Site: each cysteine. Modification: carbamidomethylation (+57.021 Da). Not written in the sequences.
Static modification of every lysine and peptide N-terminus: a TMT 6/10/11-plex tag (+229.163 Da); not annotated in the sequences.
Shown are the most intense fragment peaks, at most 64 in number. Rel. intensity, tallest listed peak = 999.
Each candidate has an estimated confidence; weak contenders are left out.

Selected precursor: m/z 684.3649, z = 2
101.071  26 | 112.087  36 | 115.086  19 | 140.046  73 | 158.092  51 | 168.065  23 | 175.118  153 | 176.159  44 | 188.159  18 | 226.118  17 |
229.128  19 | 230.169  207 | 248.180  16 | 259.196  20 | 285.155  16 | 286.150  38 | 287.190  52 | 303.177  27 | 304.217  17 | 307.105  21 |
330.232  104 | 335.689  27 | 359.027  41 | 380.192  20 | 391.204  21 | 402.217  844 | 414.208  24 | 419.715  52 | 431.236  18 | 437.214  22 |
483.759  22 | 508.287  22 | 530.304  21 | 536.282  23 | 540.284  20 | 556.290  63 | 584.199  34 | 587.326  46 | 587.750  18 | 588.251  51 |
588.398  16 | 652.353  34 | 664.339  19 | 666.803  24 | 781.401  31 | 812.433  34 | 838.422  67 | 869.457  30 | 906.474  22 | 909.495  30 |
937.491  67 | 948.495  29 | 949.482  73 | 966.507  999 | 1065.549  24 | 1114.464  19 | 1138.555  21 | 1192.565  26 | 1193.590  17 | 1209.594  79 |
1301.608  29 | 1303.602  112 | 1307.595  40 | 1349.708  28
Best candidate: GDPGPQGVQGAR
Certainty: 99%
Mods: only the fixed ones; Elemental formula: C54[13C]4H95N18[15N]O19; Calculated monoisotopic mass: 1366.7156 Da; Intensity explained: 73%; Backbone bonds with an ion: 9 of 11; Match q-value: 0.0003; Order not fixed by the main ion series: P5-Q6, G10-A11
Peak annotations: {"101.071": "Imm-Q", "112.087": "Imm-R-NH3", "158.092": "y1-NH3", "175.118": "y1", "226.118": "internal PQ", "229.128": "y2-NH3", "230.169": "tag ion", "259.196": "a1", "285.155": "internal QGV", "286.150": "y3-NH3", "287.190": "b1", "303.177": "y3", "380.192": "internal PGPQ", "402.217": "b2", "414.208": "y4-NH3", "431.236": "y4", "437.214": "internal PGPQG", "483.759": "y10(2+)", "530.304": "y5", "536.282": "internal PGPQGV", "556.290": "b4", "587.326": "y6", "781.401": "b6", "812.433": "y8", "838.422": "b7", "869.457": "y9", "909.495": "a8", "937.491": "b8", "949.482": "y10-NH3", "966.507": "y10", "1065.549": "b9"}

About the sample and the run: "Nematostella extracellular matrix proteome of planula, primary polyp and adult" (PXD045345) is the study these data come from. The sample was prepared from Nematostella vectensis. Experimental condition: material: decellularized mesoglea (extracellular matrix). Digestion was done with trypsin. MS used: Q Exactive.